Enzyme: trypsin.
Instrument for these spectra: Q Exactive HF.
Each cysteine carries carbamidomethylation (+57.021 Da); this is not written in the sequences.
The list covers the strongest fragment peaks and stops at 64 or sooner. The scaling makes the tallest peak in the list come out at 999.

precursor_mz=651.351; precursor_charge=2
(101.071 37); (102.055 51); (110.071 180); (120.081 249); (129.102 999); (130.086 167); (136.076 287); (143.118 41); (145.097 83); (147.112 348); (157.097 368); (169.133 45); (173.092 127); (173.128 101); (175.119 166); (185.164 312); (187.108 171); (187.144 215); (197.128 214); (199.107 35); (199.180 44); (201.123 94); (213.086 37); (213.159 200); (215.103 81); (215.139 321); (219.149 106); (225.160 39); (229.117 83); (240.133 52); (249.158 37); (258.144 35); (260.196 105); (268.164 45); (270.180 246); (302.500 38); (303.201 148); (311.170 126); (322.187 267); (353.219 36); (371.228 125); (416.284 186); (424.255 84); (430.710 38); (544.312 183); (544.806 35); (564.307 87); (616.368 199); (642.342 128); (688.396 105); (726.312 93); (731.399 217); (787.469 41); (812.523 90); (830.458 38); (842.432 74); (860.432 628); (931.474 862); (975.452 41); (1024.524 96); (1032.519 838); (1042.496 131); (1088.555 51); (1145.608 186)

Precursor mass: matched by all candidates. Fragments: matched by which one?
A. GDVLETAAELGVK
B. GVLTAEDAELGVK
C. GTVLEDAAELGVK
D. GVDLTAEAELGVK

Select B (GVLTAEDAELGVK). Matched b and y fragment ions: 4 for A, 12 for B, 7 for C and 6 for D.

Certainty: 99%
Peak annotations: 129.102 is a2; 931.474 is y9; 1032.519 is y10; 860.432 is y8; 157.097 is b2; 147.112 is y1; 215.139 is LT internal; 185.164 is VL-CO internal; 270.180 is b3; 731.399 is y7; 187.144 is LT-CO internal; 197.128 is LT-H2O internal; 213.159 is VL internal; 616.368 is y6; 416.284 is y4; 1145.608 is y11; 130.086 is y1-NH3; 303.201 is y3; 642.342 is parent-H2O^2; 173.092 is TA internal; 371.228 is b4; 564.307 is y11-H2O^2; 424.255 is b5-H2O; 145.097 is TA-CO internal; 842.432 is y8-H2O; 102.055 is immonium E; 353.219 is b4-H2O